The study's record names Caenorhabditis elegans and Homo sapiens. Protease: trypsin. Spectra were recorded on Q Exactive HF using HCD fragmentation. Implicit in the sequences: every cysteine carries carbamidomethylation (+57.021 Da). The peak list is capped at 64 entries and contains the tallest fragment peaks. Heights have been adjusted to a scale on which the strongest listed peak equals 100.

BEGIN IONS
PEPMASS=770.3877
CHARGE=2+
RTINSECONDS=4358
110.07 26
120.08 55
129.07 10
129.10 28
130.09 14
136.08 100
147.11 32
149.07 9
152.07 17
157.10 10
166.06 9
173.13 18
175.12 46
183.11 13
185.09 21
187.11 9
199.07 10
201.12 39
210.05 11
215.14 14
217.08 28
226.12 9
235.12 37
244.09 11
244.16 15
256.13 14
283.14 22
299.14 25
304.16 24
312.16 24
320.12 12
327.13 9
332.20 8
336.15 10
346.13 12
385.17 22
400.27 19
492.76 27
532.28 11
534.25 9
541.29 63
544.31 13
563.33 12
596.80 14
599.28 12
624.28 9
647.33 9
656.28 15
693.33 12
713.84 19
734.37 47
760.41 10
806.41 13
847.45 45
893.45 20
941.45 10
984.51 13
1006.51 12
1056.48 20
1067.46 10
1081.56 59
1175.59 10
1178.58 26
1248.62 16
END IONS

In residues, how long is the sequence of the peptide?
13 residues long.

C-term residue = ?
The residue is arginine (R).

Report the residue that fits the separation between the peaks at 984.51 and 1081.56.
Taking the difference yields 97.05, in agreement with proline (P), residue mass 97.05.

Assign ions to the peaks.
- 175.12: y1
- 304.16: y2
- 534.25: y4
- 647.33: y5
- 734.37: y6
- 847.45: y7
- 984.51: y8
- 492.76: y8²⁺
- 1081.56: y9
- 541.29: y9²⁺
- 713.84: y12²⁺
- 201.12: b2
- 693.33: b6
- 806.41: b7
- 893.45: b8
- 1006.51: b9
- 532.28: y9-H2O²⁺
- 596.80: y10-H2O²⁺
- 183.11: b2-H2O
- 312.16: b3-H2O
- 173.13: a2
- 199.07: SE-H2O internal
- 215.14: LT internal
- 217.08: SE internal
- 235.12: PH internal
- 346.13: SEE internal
- 110.07: imm(H)

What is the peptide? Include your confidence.
ISEEPHLSLTEER (99%)